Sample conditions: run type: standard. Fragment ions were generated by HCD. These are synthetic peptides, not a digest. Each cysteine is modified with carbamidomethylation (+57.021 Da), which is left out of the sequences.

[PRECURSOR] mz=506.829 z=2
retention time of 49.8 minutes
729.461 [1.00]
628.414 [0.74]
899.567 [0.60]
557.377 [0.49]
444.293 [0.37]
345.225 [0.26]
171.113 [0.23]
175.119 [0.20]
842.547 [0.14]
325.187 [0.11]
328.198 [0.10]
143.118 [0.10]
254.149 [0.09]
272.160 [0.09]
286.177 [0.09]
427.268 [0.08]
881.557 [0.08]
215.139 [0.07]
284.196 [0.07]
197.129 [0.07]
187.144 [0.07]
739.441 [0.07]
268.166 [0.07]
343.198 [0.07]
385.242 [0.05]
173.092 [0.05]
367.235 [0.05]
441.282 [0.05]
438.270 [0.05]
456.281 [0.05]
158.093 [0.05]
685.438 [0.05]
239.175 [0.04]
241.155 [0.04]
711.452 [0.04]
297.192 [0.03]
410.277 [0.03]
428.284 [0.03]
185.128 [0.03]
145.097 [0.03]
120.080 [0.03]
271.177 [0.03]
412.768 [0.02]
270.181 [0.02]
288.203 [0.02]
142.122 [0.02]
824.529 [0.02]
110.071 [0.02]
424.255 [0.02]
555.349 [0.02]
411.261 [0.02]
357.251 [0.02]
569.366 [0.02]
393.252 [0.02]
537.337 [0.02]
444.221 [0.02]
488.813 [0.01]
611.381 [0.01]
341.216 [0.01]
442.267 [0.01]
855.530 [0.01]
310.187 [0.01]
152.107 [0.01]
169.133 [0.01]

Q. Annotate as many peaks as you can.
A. 175.119 [y1], 288.203 [y2], 345.225 [y3], 444.293 [y4], 557.377 [y5], 628.414 [y6], 729.461 [y7], 842.547 [y8], 899.567 [y9], 171.113 [b2], 284.196 [b3], 385.242 [b4], 456.281 [b5], 569.366 [b6], 158.093 [y1-NH3], 271.177 [y2-NH3], 328.198 [y3-NH3], 427.268 [y4-NH3], 611.381 [y6-NH3], 711.452 [y7-H2O], 824.529 [y8-H2O], 412.768 [y8-H2O^2], 881.557 [y9-H2O], 441.282 [y9-H2O^2], 367.235 [b4-H2O], 438.270 [b5-H2O], 143.118 [a2], 357.251 [a4], 428.284 [a5], 145.097 [TA-CO internal], 173.092 [TA internal], 185.128 [AL internal], 187.144 [LT-CO internal], 197.129 [LT-H2O internal], 215.139 [LT internal], 254.149 [GLT-H2O internal], 268.166 [LTA-H2O internal], 270.181 [LVG internal], 272.160 [GLT internal], 286.177 [LTA internal], 341.216 [ALVG internal], 343.198 [GLTA internal]

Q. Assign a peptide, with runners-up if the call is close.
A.
1. LGLTALVGLR (firm, 99%)